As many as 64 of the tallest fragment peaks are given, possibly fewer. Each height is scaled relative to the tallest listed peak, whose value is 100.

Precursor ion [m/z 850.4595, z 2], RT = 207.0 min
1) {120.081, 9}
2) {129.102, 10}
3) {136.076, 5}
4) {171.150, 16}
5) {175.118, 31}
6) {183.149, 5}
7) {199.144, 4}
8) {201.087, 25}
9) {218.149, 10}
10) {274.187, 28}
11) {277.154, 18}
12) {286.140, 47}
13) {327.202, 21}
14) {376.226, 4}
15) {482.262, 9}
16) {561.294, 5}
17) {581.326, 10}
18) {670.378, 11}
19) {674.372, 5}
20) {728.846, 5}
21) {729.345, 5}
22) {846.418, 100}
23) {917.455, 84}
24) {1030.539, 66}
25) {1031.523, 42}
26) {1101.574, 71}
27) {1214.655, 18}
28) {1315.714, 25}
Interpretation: ADVVTLALAGDIDEVAK (0.99)
Modifications: none; Calculated monoisotopic mass: 1698.9040 Da; Precursor error: +0.3 ppm; Intensity explained: 70%; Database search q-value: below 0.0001; Organism: Pseudomonas putida; Stretches of unproven order: A1-V3, G10-D11, D13-V15, A16-K17
Peak assignments:
1) {120.081, 9} = ?
2) {129.102, 10} = y1-H2O
3) {136.076, 5} = ?
4) {171.150, 16} = int VV-CO
5) {175.118, 31} = ?
6) {183.149, 5} = ?
7) {199.144, 4} = int VV
8) {201.087, 25} = ?
9) {218.149, 10} = y2
10) {274.187, 28} = ?
11) {277.154, 18} = ?
12) {286.140, 47} = b3
13) {327.202, 21} = ?
14) {376.226, 4} = ?
15) {482.262, 9} = ?
16) {561.294, 5} = y5
17) {581.326, 10} = b6-H2O
18) {670.378, 11} = b7
19) {674.372, 5} = y6
20) {728.846, 5} = ?
21) {729.345, 5} = ?
22) {846.418, 100} = y8
23) {917.455, 84} = y9
24) {1030.539, 66} = y10
25) {1031.523, 42} = ?
26) {1101.574, 71} = y11
27) {1214.655, 18} = y12
28) {1315.714, 25} = y13

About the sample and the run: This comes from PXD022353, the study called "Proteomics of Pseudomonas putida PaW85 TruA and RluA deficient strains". Material from Pseudomonas putida KT2440 was analysed. Cells grown in M9 glucose + casamino acids to mid-log (OD580 ~1.0); whole-cell proteome trypsin digested; label-free LC-MS/MS on Agilent 1200 nanoLC with LTQ Orbitrap XL; MaxQuant/Perseus quantification. Sample conditions: strain: PaW85 (KT2440 isogenic); material: whole cells; genotype: wild type; medium: M9 glucose + casamino acids; time: mid-log phase. enzyme=trypsin. The instrument in this experiment was LTQ Orbitrap XL.